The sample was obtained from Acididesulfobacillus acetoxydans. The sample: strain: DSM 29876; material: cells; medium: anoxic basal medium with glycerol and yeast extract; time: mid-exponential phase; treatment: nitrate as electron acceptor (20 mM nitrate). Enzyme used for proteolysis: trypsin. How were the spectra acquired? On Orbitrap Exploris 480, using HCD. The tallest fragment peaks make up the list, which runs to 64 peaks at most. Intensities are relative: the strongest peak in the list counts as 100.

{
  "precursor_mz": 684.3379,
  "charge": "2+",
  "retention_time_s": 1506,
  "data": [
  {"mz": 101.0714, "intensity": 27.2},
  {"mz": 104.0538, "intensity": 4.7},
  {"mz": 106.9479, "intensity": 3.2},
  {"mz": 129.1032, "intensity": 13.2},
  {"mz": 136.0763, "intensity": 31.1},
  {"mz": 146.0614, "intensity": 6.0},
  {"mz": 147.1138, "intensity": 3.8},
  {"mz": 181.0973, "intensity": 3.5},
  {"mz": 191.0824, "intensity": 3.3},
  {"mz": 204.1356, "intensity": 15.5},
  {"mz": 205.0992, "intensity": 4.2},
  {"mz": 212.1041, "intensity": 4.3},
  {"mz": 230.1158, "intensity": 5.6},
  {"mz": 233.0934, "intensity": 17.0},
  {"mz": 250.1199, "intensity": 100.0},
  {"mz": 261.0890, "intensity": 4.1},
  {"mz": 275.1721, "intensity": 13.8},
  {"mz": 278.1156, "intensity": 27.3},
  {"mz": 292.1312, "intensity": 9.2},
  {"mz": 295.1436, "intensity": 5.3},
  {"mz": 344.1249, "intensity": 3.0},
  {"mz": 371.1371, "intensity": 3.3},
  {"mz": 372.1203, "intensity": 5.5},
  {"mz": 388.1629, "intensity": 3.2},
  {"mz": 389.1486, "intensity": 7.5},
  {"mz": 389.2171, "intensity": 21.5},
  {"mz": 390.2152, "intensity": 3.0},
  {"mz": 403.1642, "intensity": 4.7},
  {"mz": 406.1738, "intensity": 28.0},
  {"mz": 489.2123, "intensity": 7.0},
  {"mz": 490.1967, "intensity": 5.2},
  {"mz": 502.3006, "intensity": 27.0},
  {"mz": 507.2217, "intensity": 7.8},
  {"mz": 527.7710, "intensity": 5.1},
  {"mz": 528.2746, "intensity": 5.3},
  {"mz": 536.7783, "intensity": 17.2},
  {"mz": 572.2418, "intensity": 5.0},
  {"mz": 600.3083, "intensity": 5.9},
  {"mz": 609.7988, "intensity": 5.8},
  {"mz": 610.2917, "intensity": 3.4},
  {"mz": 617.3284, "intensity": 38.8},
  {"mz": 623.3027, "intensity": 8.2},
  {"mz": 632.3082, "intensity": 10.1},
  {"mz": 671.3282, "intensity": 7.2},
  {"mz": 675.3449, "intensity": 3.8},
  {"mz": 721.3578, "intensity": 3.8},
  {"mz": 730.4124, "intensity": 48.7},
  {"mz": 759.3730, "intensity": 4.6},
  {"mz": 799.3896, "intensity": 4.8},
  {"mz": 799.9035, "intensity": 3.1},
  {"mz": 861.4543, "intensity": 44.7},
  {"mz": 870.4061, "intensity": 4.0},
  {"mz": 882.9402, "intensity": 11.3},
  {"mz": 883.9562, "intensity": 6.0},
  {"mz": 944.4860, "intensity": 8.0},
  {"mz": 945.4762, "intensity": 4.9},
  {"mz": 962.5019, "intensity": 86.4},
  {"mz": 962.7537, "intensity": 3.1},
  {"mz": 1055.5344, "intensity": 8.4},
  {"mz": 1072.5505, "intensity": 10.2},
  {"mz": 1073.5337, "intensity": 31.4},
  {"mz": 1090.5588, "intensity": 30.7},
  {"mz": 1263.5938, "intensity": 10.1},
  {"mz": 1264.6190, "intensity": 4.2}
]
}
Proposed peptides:
1. NYQTMLDLNAGK, probability 0.99
Monoisotopic mass: 1366.6551 Da
Explained intensity: 79%
Bonds covered: 10 of 11
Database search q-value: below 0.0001
Source protein: Adenylyl-sulfate reductase (DEACI_0465, A0A8S0XAH9)
Protein positions: 301-312
Residues whose order the peaks leave open: N1-Y2
Explained peaks:
  101.07 immonium Q
  104.05 immonium M
  129.10 y1-H2O
  136.08 immonium Y
  147.11 y1
  204.14 y2
  212.10 internal QT-H2O
  230.12 internal QT
  250.12 a2
  261.09 b2-NH3
  275.17 y3
  278.12 b2
  292.13 internal YQ
  388.16 b3-H2O
  389.15 b3-NH3
  389.22 y4
  406.17 b3
  489.21 b4-H2O
  490.20 b4-NH3
  502.30 y5
  507.22 b4
  536.78 y10-H2O²⁺
  617.33 y6
  730.41 y7
  861.45 y8
  944.49 y9-H2O
  945.48 y9-NH3
  962.50 y9
  1072.55 y10-H2O
  1073.53 y10-NH3
  1090.56 y10